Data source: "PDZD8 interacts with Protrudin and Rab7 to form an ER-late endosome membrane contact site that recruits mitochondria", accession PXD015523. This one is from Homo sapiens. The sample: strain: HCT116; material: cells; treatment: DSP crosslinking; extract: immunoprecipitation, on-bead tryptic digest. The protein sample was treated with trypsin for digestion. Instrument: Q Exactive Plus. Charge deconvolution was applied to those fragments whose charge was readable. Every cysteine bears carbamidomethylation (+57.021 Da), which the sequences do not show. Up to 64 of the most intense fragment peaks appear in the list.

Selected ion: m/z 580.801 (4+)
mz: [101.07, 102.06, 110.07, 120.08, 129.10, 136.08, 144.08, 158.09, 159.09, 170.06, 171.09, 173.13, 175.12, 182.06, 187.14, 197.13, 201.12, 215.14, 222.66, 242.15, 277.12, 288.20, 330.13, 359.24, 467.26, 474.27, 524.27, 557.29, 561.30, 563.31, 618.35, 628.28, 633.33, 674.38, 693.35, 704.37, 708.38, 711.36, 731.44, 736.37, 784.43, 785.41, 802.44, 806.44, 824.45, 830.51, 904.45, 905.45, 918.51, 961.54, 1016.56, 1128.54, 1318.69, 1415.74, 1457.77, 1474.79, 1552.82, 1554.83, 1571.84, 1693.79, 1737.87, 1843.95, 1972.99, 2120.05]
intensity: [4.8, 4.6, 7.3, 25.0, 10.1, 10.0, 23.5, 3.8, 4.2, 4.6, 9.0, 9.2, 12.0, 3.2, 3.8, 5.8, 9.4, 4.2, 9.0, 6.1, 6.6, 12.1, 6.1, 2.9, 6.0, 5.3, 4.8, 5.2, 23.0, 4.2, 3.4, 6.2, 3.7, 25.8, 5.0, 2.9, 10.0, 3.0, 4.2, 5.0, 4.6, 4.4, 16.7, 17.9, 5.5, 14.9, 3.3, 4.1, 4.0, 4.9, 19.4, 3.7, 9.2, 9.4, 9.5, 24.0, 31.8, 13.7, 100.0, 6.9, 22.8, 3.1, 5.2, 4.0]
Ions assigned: y1 +R = 175.12; y2 +L = 288.20; y11 = 1318.69; y12 +P = 1415.74; y12^2 = 708.38; b5 = 633.33; b6 +A = 704.37; b8 +SN = 905.45; y1-NH3 = 158.09; imm E = 102.06; imm F = 120.08
Peptide call: RLSFEASNPPFDVGRPFDLR
Estimated probability: 0.90
Modifications: none
Bond coverage: 6 of 19
Residues the ladder does not order: R1-E5, S7-N8, P10-D18